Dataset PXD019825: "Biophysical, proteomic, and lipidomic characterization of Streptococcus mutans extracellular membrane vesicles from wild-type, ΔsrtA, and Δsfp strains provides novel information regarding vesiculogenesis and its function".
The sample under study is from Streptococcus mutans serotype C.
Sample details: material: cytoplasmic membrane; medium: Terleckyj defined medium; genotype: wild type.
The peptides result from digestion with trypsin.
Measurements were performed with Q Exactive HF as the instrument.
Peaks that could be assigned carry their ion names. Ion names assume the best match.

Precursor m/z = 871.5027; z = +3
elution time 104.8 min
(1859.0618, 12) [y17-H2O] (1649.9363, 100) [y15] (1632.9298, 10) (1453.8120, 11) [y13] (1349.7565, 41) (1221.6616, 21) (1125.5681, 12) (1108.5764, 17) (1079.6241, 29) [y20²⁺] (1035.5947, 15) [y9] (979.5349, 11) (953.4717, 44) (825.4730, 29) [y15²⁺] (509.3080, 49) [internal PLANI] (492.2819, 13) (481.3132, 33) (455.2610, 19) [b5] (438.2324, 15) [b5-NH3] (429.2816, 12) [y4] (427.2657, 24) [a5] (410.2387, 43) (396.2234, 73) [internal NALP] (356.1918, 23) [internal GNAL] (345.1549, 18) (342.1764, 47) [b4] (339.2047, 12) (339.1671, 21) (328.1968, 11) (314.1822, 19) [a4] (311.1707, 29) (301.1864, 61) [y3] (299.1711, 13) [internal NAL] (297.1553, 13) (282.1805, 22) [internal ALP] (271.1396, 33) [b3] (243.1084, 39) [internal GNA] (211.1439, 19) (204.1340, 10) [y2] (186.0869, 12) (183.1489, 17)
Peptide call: VGNALPLANIPVGTFIHNIELKPGK
Reliability: 90%
Modifications: none | Molecular formula: C121H198N32O32 | Calculated mass: 2611.4850 Da | Precursor mass error: +0.5 ppm | Intensity explained: 62% | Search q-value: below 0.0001 | Source protein: Large ribosomal subunit protein uL2 (rplB, A0AAX1K108) | Organism: Streptococcus mutans | Neutral mass: 2611.486 Da | Residues the ladder does not order: V1-N3, P6-I10, P11-V12, G13-I16, H17-L21, G24-K25